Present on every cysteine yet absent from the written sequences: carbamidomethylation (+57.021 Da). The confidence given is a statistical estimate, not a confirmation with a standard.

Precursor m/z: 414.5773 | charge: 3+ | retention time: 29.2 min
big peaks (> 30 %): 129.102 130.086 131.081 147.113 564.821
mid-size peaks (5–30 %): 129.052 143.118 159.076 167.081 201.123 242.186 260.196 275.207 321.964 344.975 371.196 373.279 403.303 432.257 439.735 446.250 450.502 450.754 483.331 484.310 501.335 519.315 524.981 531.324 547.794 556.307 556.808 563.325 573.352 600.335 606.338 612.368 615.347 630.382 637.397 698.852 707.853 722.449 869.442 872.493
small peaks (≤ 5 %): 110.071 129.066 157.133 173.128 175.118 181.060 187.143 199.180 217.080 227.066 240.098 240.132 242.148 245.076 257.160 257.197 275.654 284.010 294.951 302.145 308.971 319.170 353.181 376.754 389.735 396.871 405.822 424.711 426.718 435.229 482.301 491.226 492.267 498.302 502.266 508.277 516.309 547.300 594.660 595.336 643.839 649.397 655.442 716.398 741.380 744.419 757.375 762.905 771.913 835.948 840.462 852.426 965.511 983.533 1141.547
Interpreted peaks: 147.113 is y(1) +K; 260.196 is y(2) +I; 373.279 is y(3) +L; 187.143 is y(3)^2; 501.335 is y(4) +Q; 630.382 is y(5) +E; 744.419 is y(6) +N; 872.493 is y(7) +Q; 564.821 is y(9)^2 +KQ; 242.186 is b(2) +LK; 498.302 is b(4) +QQ; 741.380 is b(6) +NE; 371.196 is b(6)^2; 869.442 is b(7) +Q; 435.229 is b(7)^2; 129.102 is y(1)-H2O; 130.086 is y(1)-NH3; 483.331 is y(4)-H2O; 484.310 is y(4)-NH3; 612.368 is y(5)-H2O; 492.267 is y(8)-NH3^2; 556.307 is y(9)-NH3^2; 852.426 is b(7)-NH3; 426.718 is b(7)-NH3^2; 965.511 is b(8)-NH3; 556.808 is y(9)-NH3^2 M+1
Match: LKQQNEQLIK - 99%
PTMs: none; Calculated mass: 1240.7139 Da; Mass error: -3.1 ppm; Intensity explained: 45%; Species: Homo sapiens; Measured neutral mass: 1240.710 Da; Order not fixed by the main ion series: none

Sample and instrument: Source species: Homo sapiens. Proteolysis: trypsin. These are HCD spectra.